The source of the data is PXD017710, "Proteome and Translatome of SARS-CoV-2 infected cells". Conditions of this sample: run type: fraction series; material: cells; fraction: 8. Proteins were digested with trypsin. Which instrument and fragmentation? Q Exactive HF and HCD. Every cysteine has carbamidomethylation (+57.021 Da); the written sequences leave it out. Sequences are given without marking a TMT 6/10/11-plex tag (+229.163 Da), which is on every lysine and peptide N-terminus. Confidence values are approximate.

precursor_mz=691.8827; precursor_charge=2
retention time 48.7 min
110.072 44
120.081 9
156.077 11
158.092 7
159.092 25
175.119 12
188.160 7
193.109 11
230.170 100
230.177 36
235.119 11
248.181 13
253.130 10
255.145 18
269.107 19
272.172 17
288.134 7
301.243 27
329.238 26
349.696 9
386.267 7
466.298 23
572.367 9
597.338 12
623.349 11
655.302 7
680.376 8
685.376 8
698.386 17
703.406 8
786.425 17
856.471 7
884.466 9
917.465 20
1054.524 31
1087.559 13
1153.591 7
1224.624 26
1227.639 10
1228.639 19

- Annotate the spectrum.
  110.072	imm. H
158.092	y(1)-NH3+
159.092	imm. W
175.119	y(1)+
230.170	whole tag
255.145	y(2)-NH3+
269.107	internal HM
272.172	y(2)+
288.134	internal TW
301.243	a(1)+
329.238	b(1)+
349.696	b(4)++
466.298	b(2)+
597.338	b(3)+
680.376	b(4)-H2O+
685.376	y(5)+
698.386	b(4)+
786.425	y(6)+
856.471	a(5)+
884.466	b(5)+
917.465	y(7)+
1054.524	y(8)+

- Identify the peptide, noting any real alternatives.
  - VHMTWVQPR, high, 99%

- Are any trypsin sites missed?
  The peptide contains none.

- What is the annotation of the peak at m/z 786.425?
  What appears at m/z 786.425 is y(6)+, namely the last 6 residues (TWVQPR), charge 1+.

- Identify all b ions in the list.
  b1, b2, b3, b4 and b5.

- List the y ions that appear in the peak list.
  y1, y2, y5, y6, y7 and y8.